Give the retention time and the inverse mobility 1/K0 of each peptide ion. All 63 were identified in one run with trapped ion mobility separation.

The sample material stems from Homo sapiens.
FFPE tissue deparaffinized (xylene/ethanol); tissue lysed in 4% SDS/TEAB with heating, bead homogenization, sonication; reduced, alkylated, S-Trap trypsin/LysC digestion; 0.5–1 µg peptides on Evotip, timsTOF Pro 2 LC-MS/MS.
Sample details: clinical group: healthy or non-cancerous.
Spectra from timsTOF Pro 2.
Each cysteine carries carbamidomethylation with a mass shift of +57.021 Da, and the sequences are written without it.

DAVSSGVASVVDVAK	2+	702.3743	27.8	1.008
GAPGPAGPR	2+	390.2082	26.8	0.707
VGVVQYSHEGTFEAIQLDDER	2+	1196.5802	27.6	1.220
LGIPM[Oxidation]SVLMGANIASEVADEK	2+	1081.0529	37.2	1.188
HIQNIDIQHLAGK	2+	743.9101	17.3	0.985
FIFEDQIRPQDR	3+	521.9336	24.1	0.783
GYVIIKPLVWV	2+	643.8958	42.3	0.906
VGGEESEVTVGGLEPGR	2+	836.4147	19.2	0.987
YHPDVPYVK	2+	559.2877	14.3	0.871
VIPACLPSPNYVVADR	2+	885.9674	28.1	1.067
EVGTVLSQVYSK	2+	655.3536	22.9	0.925
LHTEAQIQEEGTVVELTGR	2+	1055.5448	23.2	1.160
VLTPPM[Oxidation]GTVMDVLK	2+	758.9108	31.2	1.011
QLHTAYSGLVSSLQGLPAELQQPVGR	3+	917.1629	36.0	0.993
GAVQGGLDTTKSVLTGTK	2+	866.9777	16.2	1.129
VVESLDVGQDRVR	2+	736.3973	14.2	1.028
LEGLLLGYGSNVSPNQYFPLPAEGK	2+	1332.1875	38.6	1.314
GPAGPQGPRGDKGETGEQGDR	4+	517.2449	5.1	0.800
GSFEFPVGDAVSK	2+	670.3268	27.3	0.920
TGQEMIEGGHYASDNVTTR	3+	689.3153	13.7	0.831
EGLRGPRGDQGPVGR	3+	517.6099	8.3	0.741
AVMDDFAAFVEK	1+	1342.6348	36.8	1.545
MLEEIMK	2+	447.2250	19.7	0.770
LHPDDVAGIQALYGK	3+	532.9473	25.3	0.717
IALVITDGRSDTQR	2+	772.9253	17.4	1.019
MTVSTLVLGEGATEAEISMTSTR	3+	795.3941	41.6	1.006
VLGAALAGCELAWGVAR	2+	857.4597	41.7	1.135
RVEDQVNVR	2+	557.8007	7.6	0.870
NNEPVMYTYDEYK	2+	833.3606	20.5	1.021
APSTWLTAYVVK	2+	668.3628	33.6	0.942
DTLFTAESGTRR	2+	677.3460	13.0	0.965
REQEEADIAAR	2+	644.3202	6.7	0.913
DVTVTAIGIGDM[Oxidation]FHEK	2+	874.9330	26.9	1.145
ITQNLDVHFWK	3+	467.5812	40.7	0.751
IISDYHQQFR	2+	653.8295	12.5	0.942
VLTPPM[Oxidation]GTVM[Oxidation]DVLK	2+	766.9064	25.8	1.051
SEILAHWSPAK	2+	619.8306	18.1	0.899
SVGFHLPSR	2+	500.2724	16.8	0.805
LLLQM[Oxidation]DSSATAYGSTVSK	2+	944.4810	21.7	1.099
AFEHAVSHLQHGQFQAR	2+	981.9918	13.7	1.172
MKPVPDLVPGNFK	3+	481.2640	25.4	0.704
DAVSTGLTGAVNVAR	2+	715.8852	21.3	0.964
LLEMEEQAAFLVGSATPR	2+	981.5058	36.1	1.258
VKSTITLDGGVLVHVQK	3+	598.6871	41.8	0.869
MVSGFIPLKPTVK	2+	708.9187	25.7	1.011
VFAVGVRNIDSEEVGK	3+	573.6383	22.1	0.802
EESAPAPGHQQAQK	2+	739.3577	4.2	0.948
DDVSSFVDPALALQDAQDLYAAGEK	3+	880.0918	41.1	1.014
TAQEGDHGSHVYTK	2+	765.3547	4.2	1.014
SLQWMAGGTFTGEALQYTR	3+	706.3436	41.0	0.950
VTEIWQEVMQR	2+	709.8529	31.8	0.957
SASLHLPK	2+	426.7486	11.0	0.759
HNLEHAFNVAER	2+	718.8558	12.8	1.002
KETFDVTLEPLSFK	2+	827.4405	41.9	1.043
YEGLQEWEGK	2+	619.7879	20.0	0.875
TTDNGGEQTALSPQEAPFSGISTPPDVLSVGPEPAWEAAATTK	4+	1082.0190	37.9	1.139
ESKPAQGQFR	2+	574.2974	5.4	0.866
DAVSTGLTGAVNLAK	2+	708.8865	26.5	0.958
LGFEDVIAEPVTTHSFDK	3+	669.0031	41.8	0.871
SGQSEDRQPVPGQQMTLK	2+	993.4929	12.4	1.108
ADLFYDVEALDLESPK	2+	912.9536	37.4	1.162
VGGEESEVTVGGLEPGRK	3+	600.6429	15.3	0.864
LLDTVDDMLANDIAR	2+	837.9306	36.3	1.049